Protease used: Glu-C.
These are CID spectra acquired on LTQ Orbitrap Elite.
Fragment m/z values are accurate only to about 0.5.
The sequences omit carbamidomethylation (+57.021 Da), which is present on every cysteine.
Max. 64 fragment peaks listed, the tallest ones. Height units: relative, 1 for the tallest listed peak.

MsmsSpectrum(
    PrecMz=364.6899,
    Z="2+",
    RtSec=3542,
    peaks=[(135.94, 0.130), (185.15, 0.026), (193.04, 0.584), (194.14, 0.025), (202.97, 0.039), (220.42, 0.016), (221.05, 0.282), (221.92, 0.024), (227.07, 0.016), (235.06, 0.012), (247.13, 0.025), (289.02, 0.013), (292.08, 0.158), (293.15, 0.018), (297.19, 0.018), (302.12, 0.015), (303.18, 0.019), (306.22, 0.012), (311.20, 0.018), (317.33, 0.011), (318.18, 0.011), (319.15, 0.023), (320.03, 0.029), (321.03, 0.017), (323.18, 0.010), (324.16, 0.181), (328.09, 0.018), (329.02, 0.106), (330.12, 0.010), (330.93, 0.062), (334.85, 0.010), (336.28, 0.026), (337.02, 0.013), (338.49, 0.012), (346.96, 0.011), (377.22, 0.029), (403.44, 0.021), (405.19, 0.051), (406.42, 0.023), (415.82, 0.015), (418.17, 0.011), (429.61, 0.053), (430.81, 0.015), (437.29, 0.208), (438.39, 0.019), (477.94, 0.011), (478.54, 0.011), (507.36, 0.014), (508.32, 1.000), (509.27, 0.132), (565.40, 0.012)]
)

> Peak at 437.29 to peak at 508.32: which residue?
The peaks are 71.03 apart, matching alanine (A) with residue mass 71.04.

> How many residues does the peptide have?
Peptide length = 7 residues.

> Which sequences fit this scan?
GYALPHA [very strong, 99%]

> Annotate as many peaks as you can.
ion	m/z
y3	324.16
y4	437.29
y5	508.32
y6++	336.28
b2	221.05
b3	292.08
b4	405.19
a2	193.04
a4	377.22
Imm-Y	135.94
y4 13C	438.39
y5 13C	509.27

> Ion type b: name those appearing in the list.
b2, b3 and b4.

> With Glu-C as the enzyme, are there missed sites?
Count: 0.